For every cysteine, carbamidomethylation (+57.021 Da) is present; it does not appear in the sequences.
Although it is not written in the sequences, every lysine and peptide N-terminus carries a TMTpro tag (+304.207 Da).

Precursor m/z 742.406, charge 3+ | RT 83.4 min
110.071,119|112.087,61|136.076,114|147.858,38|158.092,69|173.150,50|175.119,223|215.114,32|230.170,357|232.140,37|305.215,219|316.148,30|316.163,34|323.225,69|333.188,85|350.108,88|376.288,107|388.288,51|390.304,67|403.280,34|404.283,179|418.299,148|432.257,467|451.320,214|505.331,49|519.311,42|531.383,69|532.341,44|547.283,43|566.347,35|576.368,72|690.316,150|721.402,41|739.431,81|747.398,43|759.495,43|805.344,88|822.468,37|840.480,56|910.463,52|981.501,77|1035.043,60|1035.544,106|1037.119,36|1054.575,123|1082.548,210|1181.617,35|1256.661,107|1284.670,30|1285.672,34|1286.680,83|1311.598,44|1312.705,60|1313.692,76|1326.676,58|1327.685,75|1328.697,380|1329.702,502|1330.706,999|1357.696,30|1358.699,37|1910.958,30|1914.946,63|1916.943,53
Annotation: R-17 immonium (112.09), y1-17 (158.09), y1 (175.12), tag ion (305.22), y3-17 (316.16), y3 (333.19), a1 (390.30), b1 (418.30), b2 (531.38), y7 (690.32), b4 (759.50), y8 (805.34)
Peptide matches:
1. LLLDNKDDNGGEASR: 90%
Backbone bonds with an ion: 7 of 14
From protein: E3 ubiquitin-protein ligase RNF123 (RNF123, Q5XPI4)
Order not shown by the fragments: L3-D4, N5-D7, N9-E12, A13-S14

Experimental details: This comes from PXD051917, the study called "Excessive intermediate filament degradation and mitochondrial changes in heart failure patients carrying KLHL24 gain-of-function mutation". Sample organism: Homo sapiens. Digested with trypsin. Instrument used: Orbitrap Exploris 480. Fragmentation used: HCD.